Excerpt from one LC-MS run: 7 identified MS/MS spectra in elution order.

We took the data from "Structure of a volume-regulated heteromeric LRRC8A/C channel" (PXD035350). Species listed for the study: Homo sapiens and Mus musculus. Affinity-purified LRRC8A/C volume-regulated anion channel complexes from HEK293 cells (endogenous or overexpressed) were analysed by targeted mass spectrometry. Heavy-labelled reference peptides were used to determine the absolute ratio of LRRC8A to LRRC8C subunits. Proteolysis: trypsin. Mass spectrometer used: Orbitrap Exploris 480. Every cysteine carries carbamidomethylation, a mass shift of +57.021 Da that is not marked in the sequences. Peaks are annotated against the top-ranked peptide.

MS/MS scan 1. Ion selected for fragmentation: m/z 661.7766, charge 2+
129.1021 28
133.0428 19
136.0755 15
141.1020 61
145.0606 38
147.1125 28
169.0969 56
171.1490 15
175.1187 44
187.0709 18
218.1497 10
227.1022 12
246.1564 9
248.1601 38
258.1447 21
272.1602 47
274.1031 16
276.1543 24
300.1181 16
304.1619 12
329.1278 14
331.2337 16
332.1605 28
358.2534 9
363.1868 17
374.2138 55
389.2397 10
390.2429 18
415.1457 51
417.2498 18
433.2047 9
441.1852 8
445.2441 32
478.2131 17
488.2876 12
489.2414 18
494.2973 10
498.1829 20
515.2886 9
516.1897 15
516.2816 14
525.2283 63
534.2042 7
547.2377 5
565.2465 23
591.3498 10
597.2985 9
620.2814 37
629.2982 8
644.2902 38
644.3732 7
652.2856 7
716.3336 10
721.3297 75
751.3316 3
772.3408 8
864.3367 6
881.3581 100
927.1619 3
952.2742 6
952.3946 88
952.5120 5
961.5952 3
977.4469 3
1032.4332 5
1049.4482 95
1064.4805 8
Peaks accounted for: y1 +R 175.1187; y2 +A 246.1564; y3 +Q 374.2138; y4 +D 489.2414; y5 +M 620.2814; y6 +T 721.3297; y7 +C 881.3581; y7++ 441.1852; y8 +A 952.3946; y9 +P 1049.4482; y9++ 525.2283; b2 +SG 145.0606; b3 +E 274.1031; y7-NH3 864.3367; int(PA-CO) 141.1020; int(PA) 169.0969; int(GE) 187.0709; int(EP) 227.1022; int(PAC) 329.1278; imm C(cam) 133.0428
Match: SGEPACTMDQAR [near certain]
Monoisotopic mass: 1321.5391 Da
Protein: Zinc finger BED domain-containing protein 3 (ZBED3, Q96IU2)
Stretches of unproven order: S1-G2

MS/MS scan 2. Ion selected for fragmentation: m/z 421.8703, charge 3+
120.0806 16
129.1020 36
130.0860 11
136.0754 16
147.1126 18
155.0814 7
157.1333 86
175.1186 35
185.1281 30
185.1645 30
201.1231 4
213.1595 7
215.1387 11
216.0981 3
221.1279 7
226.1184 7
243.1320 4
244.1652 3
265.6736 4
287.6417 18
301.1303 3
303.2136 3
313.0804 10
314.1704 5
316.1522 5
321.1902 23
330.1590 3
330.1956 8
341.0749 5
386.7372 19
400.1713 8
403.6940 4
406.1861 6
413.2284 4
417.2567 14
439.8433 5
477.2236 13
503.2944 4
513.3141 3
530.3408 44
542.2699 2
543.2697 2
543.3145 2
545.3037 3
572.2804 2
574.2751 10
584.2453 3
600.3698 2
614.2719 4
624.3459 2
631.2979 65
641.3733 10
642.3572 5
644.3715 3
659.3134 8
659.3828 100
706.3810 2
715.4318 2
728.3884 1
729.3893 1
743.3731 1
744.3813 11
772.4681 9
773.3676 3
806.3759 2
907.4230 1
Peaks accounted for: y1 +K 147.1126; y5 572.2804; y6 +S 659.3134; y6++ 330.1590; y7 +F 806.3759; y7++ 403.6940; y8 +T 907.4230; y1-H2O 129.1020; y1-NH3 130.0860; b7-H2O++ 406.1861; a2 216.0981; imm F 120.0806
Match: NEITFSHNSSK [very likely]
Monoisotopic mass: 1262.5891 Da
Protein: CASP8-associated protein 2 (CASP8AP2, Q9UKL3)
Stretches of unproven order: N1-I3, H7-S10

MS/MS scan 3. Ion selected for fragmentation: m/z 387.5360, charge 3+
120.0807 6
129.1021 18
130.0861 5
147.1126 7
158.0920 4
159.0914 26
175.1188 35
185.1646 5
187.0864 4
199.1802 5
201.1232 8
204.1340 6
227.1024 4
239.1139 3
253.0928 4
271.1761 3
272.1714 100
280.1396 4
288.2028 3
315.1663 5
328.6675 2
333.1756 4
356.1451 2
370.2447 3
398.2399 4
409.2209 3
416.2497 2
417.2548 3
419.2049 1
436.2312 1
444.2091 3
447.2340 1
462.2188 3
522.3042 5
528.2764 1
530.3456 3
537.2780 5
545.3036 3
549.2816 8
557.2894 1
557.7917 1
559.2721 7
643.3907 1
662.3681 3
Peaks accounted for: y1 +K 147.1126; y2 +G 204.1340; y3 +E 333.1756; y4 +E 462.2188; y5 +P 559.2721; y5++ 280.1396; b4 416.2497; y1-H2O 129.1021; y1-NH3 130.0861; y3-H2O 315.1663; y4-H2O 444.2091; b4-H2O 398.2399; int(PEE) 356.1451; imm W 159.0914
Match: KSVTWPEEGK [near certain]
Monoisotopic mass: 1159.5873 Da
Protein: Serine/threonine-protein phosphatase 1 regulatory subunit 10 (PPP1R10, Q96QC0)
Stretches of unproven order: K1-T4

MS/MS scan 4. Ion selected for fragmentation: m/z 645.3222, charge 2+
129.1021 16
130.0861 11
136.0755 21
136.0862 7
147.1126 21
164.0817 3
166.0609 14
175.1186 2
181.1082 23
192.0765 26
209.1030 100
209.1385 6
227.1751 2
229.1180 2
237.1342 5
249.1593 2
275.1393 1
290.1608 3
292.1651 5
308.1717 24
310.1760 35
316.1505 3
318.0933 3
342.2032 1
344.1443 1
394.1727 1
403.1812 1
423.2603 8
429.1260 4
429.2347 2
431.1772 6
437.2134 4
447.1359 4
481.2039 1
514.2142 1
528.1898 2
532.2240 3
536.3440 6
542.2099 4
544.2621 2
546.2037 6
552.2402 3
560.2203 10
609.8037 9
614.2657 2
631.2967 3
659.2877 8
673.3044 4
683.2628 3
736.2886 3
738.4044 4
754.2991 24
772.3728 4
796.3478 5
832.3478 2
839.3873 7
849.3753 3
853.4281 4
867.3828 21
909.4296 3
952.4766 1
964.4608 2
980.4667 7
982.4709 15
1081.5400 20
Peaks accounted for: y1 +K 147.1126; y2 +Y 310.1760; y3 +I 423.2603; y4 +L 536.3440; y6 +SD 738.4044; y7 +D 853.4281; y8 +E 982.4709; y9 +V 1081.5400; y10++ +H 609.8037; b2 +AH 209.1030; b3 +V 308.1717; b4 +E 437.2134; b5 +D 552.2402; b7 +SD 754.2991; b8 +L 867.3828; b9 +I 980.4667; y1-H2O 129.1021; y1-NH3 130.0861; y2-H2O 292.1651; y8-H2O 964.4608; b3-H2O 290.1608; b7-H2O 736.2886; b8-H2O 849.3753; a2 181.1082; a8 839.3873; a9 952.4766; int(HV-CO) 209.1385; int(LI) 227.1751; int(VE) 229.1180; int(HV) 237.1342; int(SDL) 316.1505; int(DSD) 318.0933; int(DLI) 342.2032; int(VED) 344.1443; int(SDLI) 429.2347; int(VEDS) 431.1772; int(EDSD) 447.1359; int(HVED) 481.2039; imm Y 136.0755
Match: AHVEDSDLIYK [near certain]
Monoisotopic mass: 1288.6299 Da
Stretches of unproven order: S6-D7

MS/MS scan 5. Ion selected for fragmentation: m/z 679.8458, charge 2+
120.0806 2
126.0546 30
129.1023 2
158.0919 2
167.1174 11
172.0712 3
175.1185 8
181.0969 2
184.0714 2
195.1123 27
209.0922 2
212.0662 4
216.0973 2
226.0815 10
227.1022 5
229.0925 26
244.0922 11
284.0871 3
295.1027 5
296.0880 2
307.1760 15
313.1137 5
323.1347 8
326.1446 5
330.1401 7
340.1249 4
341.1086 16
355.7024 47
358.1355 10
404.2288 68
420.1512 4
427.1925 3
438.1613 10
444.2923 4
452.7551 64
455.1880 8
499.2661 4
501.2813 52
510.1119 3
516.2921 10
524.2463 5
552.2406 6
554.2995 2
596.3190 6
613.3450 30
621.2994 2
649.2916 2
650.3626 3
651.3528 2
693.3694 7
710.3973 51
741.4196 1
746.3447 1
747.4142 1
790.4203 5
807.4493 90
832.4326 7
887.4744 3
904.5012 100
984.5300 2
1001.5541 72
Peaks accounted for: y1 +R 175.1185; y4 +PPF 516.2921; y5 +P 613.3450; y6 +P 710.3973; y6++ 355.7024; y7 +P 807.4493; y7++ 404.2288; y8 +P 904.5012; y8++ 452.7551; y9 +P 1001.5541; y9++ 501.2813; b3 +GGN 229.0925; b4 +E 358.1355; b5 +P 455.1880; b6 +P 552.2406; b7 +P 649.2916; b8 +P 746.3447; y1-NH3 158.0919; y4-NH3 499.2661; y5-NH3 596.3190; y6-NH3 693.3694; y7-NH3 790.4203; y8-NH3 887.4744; y9-NH3 984.5300; b3-NH3 212.0662; b4-H2O 340.1249; b4-NH3 341.1086; b5-NH3 438.1613; a4 330.1401; a5 427.1925; a6 524.2463; a7 621.2994; int(PP-CO) 167.1174; int(GN) 172.0712; int(PP) 195.1123; int(EP-H2O) 209.0922; int(NE-CO) 216.0973; int(NE-H2O) 226.0815; int(EP) 227.1022; int(NE) 244.0922; imm F 120.0806
Match: GGNEPPPPPPPFR [near certain]
Monoisotopic mass: 1357.6779 Da
Protein: Serine/threonine-protein phosphatase 1 regulatory subunit 10 (PPP1R10, Q96QC0)
Stretches of unproven order: G1-N3, P10-F12

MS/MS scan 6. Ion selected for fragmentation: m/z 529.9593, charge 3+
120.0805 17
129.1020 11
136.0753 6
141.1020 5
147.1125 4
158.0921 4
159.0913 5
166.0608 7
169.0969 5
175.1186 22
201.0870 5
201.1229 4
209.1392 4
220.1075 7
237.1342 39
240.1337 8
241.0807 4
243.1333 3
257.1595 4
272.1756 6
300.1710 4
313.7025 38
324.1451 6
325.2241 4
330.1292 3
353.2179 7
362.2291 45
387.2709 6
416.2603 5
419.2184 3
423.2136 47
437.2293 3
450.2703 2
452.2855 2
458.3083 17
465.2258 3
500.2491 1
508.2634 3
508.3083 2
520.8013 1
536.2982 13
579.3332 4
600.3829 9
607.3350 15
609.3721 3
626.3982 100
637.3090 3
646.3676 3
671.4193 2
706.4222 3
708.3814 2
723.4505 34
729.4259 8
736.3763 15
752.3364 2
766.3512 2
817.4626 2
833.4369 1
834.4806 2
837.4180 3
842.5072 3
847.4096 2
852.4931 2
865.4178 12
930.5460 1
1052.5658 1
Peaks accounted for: y1 +R 175.1186; y3 +LV 387.2709; y4 +A 458.3083; y6 +PA 626.3982; y6++ 313.7025; y7 +P 723.4505; y7++ 362.2291; y8 +E 852.4931; y10 +AE 1052.5658; b2 +VH 237.1342; b3 +W 423.2136; b4 +I 536.2982; b5 +A 607.3350; b6 +E 736.3763; b7 +E 865.4178; y1-NH3 158.0921; y2-NH3 257.1595; y6-NH3 609.3721; y7-NH3 706.4222; y8-H2O 834.4806; b7-H2O 847.4096; a2 209.1392; a6 708.3814; int(PA-CO) 141.1020; int(PA) 169.0969; int(AE) 201.0870; int(PAA) 240.1337; int(WI-CO) 272.1756; int(WI) 300.1710; int(HW) 324.1451; int(AEE) 330.1292; int(PAAL) 353.2179; int(HWI) 437.2293; int(PPAAL) 450.2703; int(PAALV) 452.2855; int(WIAE) 500.2491; int(HWIA) 508.2634; imm W 159.0913
Match: VHWIAEEPPAALVR [near certain]
Monoisotopic mass: 1586.8569 Da
Stretches of unproven order: V1-H2, P9-A10, L12-V13
Looks chimeric with: ESLEALLQR, 2+, precursor 529.80. Ions: y3 416.2603; y5 600.3829; y6 729.4259; y7 842.5072

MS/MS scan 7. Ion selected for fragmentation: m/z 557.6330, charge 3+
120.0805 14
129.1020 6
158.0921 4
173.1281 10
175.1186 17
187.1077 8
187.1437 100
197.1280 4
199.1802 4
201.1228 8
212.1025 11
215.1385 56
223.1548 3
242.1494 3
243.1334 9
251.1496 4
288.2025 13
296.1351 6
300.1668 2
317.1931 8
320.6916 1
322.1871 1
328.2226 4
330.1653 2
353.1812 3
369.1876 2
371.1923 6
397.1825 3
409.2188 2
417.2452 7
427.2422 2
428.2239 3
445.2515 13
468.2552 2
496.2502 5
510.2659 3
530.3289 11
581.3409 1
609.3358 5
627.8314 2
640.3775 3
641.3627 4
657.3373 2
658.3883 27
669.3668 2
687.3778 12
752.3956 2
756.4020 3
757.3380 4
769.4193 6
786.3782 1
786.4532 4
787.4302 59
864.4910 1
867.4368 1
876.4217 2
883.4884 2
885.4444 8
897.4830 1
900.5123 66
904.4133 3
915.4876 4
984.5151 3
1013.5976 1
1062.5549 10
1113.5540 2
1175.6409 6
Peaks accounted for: y1 +R 175.1186; y3 +AA 317.1931; y4 +Q 445.2515; y6 +EL 687.3778; y8 +EV 915.4876; y9 +F 1062.5549; y10 +L 1175.6409; b2 +VT 201.1228; b5 +SAH 496.2502; b6 +L 609.3358; b7 +F 756.4020; b8 +E 885.4444; b9 +V 984.5151; b10 +E 1113.5540; y1-NH3 158.0921; y3-NH3 300.1668; y4-H2O 427.2422; y4-NH3 428.2239; y6-H2O 669.3668; y7-NH3 769.4193; y8-H2O 897.4830; b8-H2O 867.4368; a2 173.1281; a5 468.2552; a6 581.3409; int(SAH) 296.1351; int(AHL) 322.1871; int(ELQ-H2O) 353.1812; int(ELQ) 371.1923; int(TSAH) 397.1825; int(SAHL) 409.2188; imm F 120.0805
Match: VTSAHLFEVELQAAR [near certain]
Monoisotopic mass: 1669.8788 Da
Stretches of unproven order: V1-T2, S3-H5
Looks chimeric with: TLIEQIELR, 2+, precursor 557.83. Ions: b2 215.1385; y2 288.2025; b3 328.2226; y3 417.2452; y4 530.3289; y5 658.3883; y6 787.4302; y7 900.5123; y8 1013.5976